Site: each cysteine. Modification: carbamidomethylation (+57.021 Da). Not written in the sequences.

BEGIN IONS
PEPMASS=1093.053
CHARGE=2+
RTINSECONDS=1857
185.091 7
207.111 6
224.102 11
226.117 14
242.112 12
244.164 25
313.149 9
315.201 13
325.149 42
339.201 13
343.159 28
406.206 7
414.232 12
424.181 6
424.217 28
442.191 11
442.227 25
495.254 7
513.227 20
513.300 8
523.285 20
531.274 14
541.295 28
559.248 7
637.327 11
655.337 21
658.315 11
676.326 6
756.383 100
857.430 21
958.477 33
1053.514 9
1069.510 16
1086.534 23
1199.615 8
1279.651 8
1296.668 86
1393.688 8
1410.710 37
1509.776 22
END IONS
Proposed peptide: YAPSGTVVNPIQTTPQSEAPK - high, 99%
Modifications: none
Theoretical neutral mass: 2184.1063 Da
Matched intensity: 80%
Bonds covered: 11 of 20
Protein match: Ankyrin (Fjoh_0898, A5FLJ0)
Measured neutral mass: 2184.091 Da
Annotation:
185.09	int PS
207.11	a2
224.10	int PSG-18
226.12	int PQ
242.11	int PSG
244.16	y2
313.15	int PQS
315.20	y3
339.20	int PIQ
343.16	int PSGT
414.23	int TVVN
442.19	int PQSE
442.23	int PSGTV
513.23	int PQSEA
531.27	y5
541.30	int PIQTT
559.25	b6-18
658.32	b7-18
676.33	b7
756.38	y7
857.43	y8
958.48	y9
1069.51	y10-17
1086.53	y10
1199.62	y11
1279.65	y12-17
1296.67	y12
1393.69	y13-17
1410.71	y13
1509.78	y14

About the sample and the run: Material from Flavobacterium johnsoniae UW101 was analysed. Conditions of this sample: strain: UW101; material: soluble fraction; extract: SDS-PAGE gel bands, trypsin digest. Enzyme used for proteolysis: trypsin. The mass spectrometer was Orbitrap Fusion Lumos.